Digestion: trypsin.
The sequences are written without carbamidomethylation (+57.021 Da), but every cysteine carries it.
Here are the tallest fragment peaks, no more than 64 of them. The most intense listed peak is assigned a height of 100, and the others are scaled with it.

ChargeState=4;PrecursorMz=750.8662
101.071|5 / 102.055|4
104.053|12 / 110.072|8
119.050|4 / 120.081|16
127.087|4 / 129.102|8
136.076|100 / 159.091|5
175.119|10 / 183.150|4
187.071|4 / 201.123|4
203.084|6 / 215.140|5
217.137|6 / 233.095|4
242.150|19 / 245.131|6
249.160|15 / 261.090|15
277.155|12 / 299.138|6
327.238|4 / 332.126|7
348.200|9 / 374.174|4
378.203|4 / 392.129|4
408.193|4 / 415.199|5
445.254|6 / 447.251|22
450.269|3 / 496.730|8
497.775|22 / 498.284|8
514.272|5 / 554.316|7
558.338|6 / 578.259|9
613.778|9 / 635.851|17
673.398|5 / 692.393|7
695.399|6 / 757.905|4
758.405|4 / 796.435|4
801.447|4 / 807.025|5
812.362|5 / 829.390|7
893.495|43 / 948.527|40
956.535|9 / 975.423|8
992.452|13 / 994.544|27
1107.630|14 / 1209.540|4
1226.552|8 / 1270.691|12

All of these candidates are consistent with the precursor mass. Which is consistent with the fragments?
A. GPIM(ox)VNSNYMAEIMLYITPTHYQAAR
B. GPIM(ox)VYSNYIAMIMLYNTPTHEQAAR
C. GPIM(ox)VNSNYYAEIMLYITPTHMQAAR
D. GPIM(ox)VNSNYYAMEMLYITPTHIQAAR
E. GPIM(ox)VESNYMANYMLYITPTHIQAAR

D; GPIM(ox)VNSNYYAMEMLYITPTHIQAAR. How many b and y ions match? 6 for A, 4 for B, 7 for C, 21 for D and 19 for E.

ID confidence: 99%
Ion assignments:
m/z 175.119: y1
m/z 445.254: y4
m/z 558.338: y5
m/z 695.399: y6
m/z 348.200: y6(2+)
m/z 796.435: y7
m/z 893.495: y8
m/z 447.251: y8(2+)
m/z 994.544: y9
m/z 497.775: y9(2+)
m/z 1107.630: y10
m/z 554.316: y10(2+)
m/z 1270.691: y11
m/z 635.851: y11(2+)
m/z 692.393: y12(2+)
m/z 757.905: y13(2+)
m/z 415.199: b4
m/z 514.272: b5
m/z 829.390: b8
m/z 992.452: b9
m/z 1226.552: b11
m/z 450.269: b5-CH4SO
m/z 812.362: b8-NH3
m/z 975.423: b9-NH3
m/z 1209.540: b11-NH3
m/z 127.087: a2
m/z 203.084: internal AM
m/z 215.140: internal IT
m/z 217.137: internal ML-CO
m/z 233.095: internal ME-CO
m/z 242.150: internal IQ
m/z 245.131: internal ML
m/z 249.160: internal LY-CO
m/z 261.090: internal ME
m/z 277.155: internal LY
m/z 332.126: internal AME
m/z 374.174: internal EML
m/z 378.203: internal YIT
m/z 392.129: internal MEM
m/z 408.193: internal MLY
m/z 101.071: imm(Q)
m/z 102.055: imm(E)
m/z 104.053: imm(M)
m/z 110.072: imm(H)
m/z 136.076: imm(Y)
m/z 758.405: y13(2+)+i